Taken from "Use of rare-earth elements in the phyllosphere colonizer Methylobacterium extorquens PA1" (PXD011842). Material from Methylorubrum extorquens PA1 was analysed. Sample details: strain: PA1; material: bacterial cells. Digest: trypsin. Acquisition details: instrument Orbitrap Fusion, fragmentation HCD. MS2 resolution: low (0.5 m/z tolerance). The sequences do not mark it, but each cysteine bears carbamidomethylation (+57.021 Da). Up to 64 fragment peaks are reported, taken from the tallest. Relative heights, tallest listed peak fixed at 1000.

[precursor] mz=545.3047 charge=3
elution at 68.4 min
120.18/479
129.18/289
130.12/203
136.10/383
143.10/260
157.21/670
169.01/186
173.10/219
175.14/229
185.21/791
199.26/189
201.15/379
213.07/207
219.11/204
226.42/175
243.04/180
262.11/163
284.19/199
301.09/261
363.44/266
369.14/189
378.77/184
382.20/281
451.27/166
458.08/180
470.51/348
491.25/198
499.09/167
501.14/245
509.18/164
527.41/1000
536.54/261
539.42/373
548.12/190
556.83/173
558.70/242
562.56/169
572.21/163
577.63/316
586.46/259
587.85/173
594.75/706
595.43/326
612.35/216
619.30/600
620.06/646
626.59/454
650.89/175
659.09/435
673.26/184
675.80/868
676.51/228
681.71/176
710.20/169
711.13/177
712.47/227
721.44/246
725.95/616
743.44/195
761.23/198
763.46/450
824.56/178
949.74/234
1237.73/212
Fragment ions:
  175.14 y1
  527.41 y5
  626.59 y6
  763.46 y7
  382.20 y7 2+
  949.74 y8
  1237.73 y11
  619.30 y11 2+
  675.80 y12 2+
  451.27 y12 3+
  761.23 y14 2+
  185.21 b2
  284.19 b3
  721.44 b14-H2O 2+
  157.21 a2 or y1-H2O
Hits:
1. IAVICGAWHVPALAR | 99%
Calculated mass: 1632.8923 Da
Intensity explained: 34%
Bonds covered: 9 of 14
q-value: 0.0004
Measured neutral mass: 1632.892 Da